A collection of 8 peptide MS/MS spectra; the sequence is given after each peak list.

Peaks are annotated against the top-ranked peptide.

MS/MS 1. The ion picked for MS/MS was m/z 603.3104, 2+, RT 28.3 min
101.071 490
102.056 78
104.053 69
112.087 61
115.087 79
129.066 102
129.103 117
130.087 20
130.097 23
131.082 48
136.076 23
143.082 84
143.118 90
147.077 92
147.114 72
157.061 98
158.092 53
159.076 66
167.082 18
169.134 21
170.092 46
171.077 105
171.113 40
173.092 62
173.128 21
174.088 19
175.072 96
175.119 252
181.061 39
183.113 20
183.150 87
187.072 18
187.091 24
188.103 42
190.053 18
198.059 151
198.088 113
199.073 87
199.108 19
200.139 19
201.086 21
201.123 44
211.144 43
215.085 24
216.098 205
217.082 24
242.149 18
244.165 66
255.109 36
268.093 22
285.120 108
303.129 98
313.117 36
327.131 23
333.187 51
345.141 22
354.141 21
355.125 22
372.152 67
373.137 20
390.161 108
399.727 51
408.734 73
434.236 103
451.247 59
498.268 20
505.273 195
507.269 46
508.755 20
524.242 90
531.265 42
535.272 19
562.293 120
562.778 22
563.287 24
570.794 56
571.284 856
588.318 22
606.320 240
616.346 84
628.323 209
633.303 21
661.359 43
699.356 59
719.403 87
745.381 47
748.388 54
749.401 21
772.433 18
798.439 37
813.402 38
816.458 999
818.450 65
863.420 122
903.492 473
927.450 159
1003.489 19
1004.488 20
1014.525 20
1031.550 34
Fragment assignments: 101.071: imm. Q | 112.087: imm. R-NH3 | 147.077: a2 | 157.061: b2-H2O | 158.092: y1-NH3 | 175.072: b2 | 175.119: y1 | 285.120: b3-H2O | 303.129: b3 | 333.187: y3 | 372.152: b4-H2O | 373.137: b4-NH3 | 390.161: b4 | 399.727: y8-H2O 2+ | 408.734: y8 2+ | 434.236: y4 | 505.273: y5 | 507.269: y10-H2O 2+ | 606.320: y6 | 719.403: y7 | 816.458: y8 | 903.492: y9 | 1014.525: y10-NH3 | 1031.550: y10
Putative peptide: SSQSPLTATSAR
Match probability: 0.99
Could also be: none

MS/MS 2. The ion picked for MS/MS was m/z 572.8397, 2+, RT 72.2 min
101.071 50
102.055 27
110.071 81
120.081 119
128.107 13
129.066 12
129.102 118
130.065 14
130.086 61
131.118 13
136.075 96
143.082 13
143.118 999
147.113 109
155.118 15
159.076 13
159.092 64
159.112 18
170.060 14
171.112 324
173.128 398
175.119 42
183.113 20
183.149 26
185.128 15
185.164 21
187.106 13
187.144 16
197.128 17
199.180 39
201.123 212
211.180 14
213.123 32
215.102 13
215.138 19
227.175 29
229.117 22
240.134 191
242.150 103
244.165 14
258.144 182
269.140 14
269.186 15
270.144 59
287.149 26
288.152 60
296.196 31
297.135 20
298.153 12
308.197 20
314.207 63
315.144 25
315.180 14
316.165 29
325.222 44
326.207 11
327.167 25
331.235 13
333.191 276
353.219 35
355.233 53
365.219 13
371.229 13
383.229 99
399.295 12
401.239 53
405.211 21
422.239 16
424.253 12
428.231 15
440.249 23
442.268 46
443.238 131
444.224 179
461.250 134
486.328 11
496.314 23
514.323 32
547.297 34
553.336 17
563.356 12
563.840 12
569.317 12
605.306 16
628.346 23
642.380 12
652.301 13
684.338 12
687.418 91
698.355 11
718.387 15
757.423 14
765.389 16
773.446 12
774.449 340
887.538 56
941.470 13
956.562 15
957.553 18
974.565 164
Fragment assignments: 101.071: imm. Q | 129.102: y1-H2O | 130.086: y1-NH3 | 143.118: a2 | 147.113: y1 | 159.092: imm. W | 171.112: b2 | 173.128: int(IS-CO) | 183.113: int(IS-H2O) | 199.180: int(LI-CO) | 201.123: int(IS) | 227.175: int(LI) | 240.134: b3-H2O | 242.150: int(IQ) | 258.144: b3 | 287.149: int(QW-CO) | 296.196: int(ISL-H2O) | 314.207: int(ISL) | 315.144: int(QW) | 315.180: y2-H2O | 316.165: y2-NH3 | 333.191: y2 | 353.219: b4-H2O | 355.233: int(LIQ) | 371.229: b4 | 401.239: int(ISLS) | 428.231: int(IQW) | 440.249: b5-H2O | 442.268: int(SLIQ) | 443.238: y3-H2O | 444.224: y3-NH3 | 461.250: y3 | 553.336: b6-H2O | 687.418: y5 | 757.423: y6-NH3 | 774.449: y6 | 887.538: y7 | 956.562: y8-H2O | 974.565: y8
Putative peptide: GISLSLIQWK
Match probability: 0.99
Could also be: none

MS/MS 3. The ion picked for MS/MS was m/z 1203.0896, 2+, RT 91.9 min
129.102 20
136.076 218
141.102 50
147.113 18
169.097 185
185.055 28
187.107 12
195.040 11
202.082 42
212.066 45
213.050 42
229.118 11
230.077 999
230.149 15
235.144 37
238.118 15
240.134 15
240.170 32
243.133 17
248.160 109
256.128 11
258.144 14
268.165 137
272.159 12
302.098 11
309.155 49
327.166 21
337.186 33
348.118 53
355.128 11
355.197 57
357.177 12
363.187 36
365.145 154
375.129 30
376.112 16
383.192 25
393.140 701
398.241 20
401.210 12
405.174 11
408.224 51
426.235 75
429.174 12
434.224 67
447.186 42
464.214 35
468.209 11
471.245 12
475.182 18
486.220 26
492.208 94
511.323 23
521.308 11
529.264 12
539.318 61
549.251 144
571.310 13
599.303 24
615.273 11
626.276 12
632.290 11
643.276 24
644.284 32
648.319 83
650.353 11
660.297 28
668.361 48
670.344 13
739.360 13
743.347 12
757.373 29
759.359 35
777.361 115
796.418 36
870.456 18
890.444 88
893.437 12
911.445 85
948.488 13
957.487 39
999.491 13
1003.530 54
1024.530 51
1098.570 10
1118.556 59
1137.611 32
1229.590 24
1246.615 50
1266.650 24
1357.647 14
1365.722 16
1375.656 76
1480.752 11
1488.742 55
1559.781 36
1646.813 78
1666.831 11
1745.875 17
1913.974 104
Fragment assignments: 129.102: y1-H2O | 136.076: imm. Y | 141.102: int(PA-CO) | 147.113: y1 | 169.097: int(PA) | 187.107: int(VS) | 202.082: a2 | 212.066: b2-H2O | 213.050: b2-NH3 | 229.118: int(DI) | 230.077: b2 | 230.149: y2-H2O | 240.134: int(AVS-H2O) | 243.133: int(LE) | 248.160: y2 | 258.144: int(AVS) | 268.165: int(VPA) | 272.159: int(SAL) | 302.098: int(DAD) | 355.197: int(PAVS) | 357.177: int(QDI) | 363.187: y3 | 365.145: a3 | 375.129: b3-H2O | 376.112: b3-NH3 | 393.140: b3 | 426.235: int(PAVSA) | 434.224: y4 | 464.214: a4 | 471.245: int(DIIE) | 475.182: b4-NH3 | 486.220: int(LEQD) | 492.208: b4 | 539.318: int(PAVSAL) | 549.251: y5 | 643.276: b6-NH3 | 648.319: y6 | 660.297: b6 | 759.359: b7 | 777.361: y7 | 890.444: y8 | 948.488: y18-H2O 2+ | 957.487: y18 2+ | 1003.530: y9 | 1118.556: y10 | 1229.590: y11-NH3 | 1246.615: y11 | 1357.647: y12-H2O | 1375.656: y12 | 1488.742: y13 | 1559.781: y14 | 1646.813: y15 | 1745.875: y16 | 1913.974: y18
Putative peptide: DNYVPAVSALEQDIIEVDADTK
Match probability: 0.99
Could also be: none

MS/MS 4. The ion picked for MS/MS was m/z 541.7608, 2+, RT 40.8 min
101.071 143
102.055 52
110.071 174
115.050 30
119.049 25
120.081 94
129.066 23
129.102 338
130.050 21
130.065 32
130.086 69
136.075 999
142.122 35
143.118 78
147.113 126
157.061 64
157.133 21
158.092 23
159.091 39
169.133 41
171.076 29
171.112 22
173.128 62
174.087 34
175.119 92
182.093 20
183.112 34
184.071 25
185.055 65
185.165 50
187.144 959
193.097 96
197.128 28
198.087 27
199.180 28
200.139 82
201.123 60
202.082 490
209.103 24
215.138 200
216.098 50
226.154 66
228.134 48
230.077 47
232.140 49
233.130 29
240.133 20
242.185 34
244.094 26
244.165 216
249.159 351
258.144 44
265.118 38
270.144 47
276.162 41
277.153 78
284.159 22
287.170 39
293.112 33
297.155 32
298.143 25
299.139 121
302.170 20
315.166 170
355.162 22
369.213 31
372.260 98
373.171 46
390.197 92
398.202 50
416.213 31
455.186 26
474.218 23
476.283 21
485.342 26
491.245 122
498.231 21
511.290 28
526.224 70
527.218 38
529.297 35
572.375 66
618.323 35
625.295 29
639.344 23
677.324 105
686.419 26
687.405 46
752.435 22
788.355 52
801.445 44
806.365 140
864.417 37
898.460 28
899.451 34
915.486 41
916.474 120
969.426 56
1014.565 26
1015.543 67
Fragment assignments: 102.055: imm. E | 129.102: y1-H2O | 130.086: y1-NH3 | 136.075: imm. Y | 147.113: y1 | 159.091: imm. W | 249.159: a2 | 258.144: y2-H2O | 277.153: b2 | 373.171: y3-NH3 | 390.197: y3 | 474.218: y4-NH3 | 491.245: y4 | 677.324: y5 | 788.355: y6-H2O | 806.365: y6 | 969.426: y7
Putative peptide: LYEWTNEK
Match probability: 0.99
Could also be: none

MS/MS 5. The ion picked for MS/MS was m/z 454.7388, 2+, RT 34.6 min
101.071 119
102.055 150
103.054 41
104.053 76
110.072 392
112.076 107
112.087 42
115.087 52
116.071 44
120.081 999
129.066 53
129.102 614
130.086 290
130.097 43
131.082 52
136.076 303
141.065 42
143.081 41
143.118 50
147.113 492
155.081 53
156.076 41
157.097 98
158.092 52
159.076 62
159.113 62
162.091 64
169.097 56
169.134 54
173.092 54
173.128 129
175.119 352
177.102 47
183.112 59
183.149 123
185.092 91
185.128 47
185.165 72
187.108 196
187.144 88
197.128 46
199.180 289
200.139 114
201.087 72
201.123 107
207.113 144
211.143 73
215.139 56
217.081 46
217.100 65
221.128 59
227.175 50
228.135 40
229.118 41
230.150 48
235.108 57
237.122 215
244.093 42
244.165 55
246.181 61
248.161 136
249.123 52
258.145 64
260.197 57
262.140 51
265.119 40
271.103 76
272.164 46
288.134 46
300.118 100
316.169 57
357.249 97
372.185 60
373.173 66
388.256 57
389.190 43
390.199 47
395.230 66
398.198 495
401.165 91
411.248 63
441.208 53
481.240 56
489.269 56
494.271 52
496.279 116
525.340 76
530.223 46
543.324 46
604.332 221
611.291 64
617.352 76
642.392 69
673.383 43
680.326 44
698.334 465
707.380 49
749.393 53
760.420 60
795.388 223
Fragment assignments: 120.081: imm. F | 129.102: y1-H2O | 130.086: y1-NH3 | 147.113: y1 | 183.149: a2 | 211.143: b2 | 230.150: y2-H2O | 248.161: y2 | 300.118: int(PSD) | 389.190: y7-H2O 2+ | 395.230: y3 | 398.198: y7 2+ | 401.165: int(PSDT) | 496.279: y4 | 680.326: y6-H2O | 698.334: y6 | 795.388: y7
Putative peptide: LPSDTFTK
Match probability: 0.99
Could also be: none

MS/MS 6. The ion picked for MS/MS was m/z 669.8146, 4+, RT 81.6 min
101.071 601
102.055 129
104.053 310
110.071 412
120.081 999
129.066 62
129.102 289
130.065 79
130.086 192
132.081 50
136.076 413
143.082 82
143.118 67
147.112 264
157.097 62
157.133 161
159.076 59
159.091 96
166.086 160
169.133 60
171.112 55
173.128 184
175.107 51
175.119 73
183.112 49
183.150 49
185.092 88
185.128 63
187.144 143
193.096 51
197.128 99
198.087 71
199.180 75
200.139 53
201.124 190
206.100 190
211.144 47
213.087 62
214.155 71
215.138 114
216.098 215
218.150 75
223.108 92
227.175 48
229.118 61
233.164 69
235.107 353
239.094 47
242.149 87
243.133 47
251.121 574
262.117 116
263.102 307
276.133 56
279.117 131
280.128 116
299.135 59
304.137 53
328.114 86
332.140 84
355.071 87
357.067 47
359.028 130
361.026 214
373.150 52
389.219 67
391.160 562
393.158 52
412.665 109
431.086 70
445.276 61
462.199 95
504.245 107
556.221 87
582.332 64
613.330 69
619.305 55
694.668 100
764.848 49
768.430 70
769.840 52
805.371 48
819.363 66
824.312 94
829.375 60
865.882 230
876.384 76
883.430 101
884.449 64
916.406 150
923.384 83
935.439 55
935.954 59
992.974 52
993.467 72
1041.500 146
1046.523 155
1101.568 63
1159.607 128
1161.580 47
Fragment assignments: 104.053: imm. M | 110.071: imm. H | 120.081: imm. F | 129.102: y1-H2O | 130.086: y1-NH3 | 136.076: imm. Y | 147.112: y1 | 200.139: y2-H2O | 201.124: y2-NH3 | 218.150: y2 | 251.121: a2 | 279.117: b2 | 328.114: int(PDD) | 393.158: b3 | 445.276: y4 | 556.221: int(PDDLD) | 582.332: y5 | 694.668: y18 3+ | 768.430: y7 | 992.974: y17 2+ | 1041.500: y18 2+ | 1046.523: y9 | 1159.607: y10
Putative peptide: MFNTTPDDLDMHVIYDVSHNIAK
Match probability: 0.99
Could also be: none

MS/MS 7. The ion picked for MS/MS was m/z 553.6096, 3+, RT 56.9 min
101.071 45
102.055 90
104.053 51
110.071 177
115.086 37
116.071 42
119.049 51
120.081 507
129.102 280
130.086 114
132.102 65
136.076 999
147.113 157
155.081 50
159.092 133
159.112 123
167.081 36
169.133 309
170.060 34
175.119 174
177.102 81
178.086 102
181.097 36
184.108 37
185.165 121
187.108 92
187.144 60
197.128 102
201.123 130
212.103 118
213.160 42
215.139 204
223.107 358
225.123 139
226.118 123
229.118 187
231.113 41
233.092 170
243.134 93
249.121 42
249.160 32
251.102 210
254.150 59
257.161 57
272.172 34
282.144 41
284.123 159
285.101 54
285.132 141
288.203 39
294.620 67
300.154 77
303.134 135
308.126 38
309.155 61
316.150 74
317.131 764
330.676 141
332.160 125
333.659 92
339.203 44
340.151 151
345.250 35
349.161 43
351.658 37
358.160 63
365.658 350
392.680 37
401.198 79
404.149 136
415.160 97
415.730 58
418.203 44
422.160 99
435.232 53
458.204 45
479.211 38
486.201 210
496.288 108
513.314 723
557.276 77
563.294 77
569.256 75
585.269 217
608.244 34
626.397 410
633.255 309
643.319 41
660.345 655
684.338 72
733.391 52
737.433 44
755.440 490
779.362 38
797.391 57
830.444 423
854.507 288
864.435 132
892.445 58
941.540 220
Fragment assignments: 102.055: imm. E | 104.053: imm. M | 110.071: imm. H | 129.102: y1-H2O | 130.086: y1-NH3 | 147.113: y1 | 251.102: b4-H2O 2+ | 254.150: int(VPG) | 284.123: int(PGE) | 285.101: b2 | 308.126: b5-H2O 2+ | 309.155: int(PNP) | 317.131: b5 2+ | 345.250: y3 | 349.161: int(HPN) | 358.160: b3-CH4SO | 365.658: b6 2+ | 404.149: b3-H2O | 415.730: y8 2+ | 422.160: b3 | 486.201: int(PGEMA) | 569.256: b5-CH4SO | 585.269: int(PGEMAV) | 633.255: b5 | 733.391: y7 | 830.444: y8
Putative peptide: HM[Oxidation]HPNPVPGEMAVVK
Match probability: 0.99
Could also be: none

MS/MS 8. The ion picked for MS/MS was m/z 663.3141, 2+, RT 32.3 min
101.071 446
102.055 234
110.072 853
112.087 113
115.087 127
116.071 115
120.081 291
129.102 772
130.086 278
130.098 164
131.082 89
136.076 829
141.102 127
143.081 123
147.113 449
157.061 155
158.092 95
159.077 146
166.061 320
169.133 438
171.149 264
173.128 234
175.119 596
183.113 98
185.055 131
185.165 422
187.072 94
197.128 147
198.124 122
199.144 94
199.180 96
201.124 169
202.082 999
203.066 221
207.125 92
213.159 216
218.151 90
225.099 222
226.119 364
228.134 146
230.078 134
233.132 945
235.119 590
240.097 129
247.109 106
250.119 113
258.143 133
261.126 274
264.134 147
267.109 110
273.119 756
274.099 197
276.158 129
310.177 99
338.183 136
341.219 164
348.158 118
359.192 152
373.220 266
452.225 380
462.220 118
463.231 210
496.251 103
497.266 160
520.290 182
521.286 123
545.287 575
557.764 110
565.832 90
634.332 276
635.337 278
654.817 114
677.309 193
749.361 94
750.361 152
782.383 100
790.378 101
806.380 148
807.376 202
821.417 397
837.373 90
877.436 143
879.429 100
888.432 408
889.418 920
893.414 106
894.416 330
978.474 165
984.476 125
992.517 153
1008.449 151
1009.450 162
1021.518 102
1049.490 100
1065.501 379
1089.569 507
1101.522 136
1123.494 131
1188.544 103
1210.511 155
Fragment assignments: 101.071: imm. Q | 102.055: imm. E | 129.102: y1-H2O | 130.086: y1-NH3 | 147.113: y1 | 197.128: b2-CH4SO | 233.132: a2 | 258.143: y2-H2O | 261.126: b2 | 276.158: y2 | 348.158: b3 | 462.220: y4 | 677.309: y6 | 877.436: y8 | 978.474: y9 | 1065.501: y10
Putative peptide: M[Oxidation]ISTSLSQADEK
Match probability: 0.90
Could also be: none

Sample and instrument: The specimen is from Drosophila melanogaster. The peptides result from digestion with trypsin. The fragmentation method was HCD, and the measurements were made on Q Exactive.